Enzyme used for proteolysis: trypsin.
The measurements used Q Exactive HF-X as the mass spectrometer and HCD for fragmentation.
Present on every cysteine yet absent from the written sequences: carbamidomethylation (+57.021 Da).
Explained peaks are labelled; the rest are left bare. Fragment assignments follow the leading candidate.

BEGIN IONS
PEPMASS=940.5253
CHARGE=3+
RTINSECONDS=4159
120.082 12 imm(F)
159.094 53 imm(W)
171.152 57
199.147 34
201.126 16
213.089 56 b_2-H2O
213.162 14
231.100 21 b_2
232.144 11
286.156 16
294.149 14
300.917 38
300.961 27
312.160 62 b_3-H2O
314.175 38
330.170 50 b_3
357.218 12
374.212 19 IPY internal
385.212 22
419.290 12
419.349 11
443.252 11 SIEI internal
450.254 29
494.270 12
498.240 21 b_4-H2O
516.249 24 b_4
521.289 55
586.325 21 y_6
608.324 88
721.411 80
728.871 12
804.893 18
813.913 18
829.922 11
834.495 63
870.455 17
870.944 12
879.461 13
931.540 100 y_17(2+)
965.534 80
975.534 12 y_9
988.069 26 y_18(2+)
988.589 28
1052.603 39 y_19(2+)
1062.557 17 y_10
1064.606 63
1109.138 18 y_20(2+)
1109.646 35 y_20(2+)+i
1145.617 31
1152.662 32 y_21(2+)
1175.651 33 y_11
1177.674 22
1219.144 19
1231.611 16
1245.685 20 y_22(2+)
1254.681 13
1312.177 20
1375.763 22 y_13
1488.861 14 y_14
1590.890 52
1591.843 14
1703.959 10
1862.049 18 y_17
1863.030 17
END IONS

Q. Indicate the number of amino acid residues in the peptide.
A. Residues: 25.

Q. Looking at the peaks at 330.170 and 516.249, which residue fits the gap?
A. The match is tryptophan (W): gap 186.079, residue mass 186.079.

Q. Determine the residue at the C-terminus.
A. K = lysine.

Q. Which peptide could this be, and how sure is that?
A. ETVWSIEIPYLLSILSFNKPEGGVK (99%)

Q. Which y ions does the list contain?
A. y6, y9, y10, y11, y13, y14, y17, y18, y19, y20, y21 and y22.

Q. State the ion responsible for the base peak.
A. The annotation at m/z 931.540 is y_17(2+), which stands for the last 17 residues (PYLLSILSFNKPEGGVK), charge 2+.

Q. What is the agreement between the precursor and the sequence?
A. The error is +13.6 ppm relative to the theoretical m/z of 940.5125.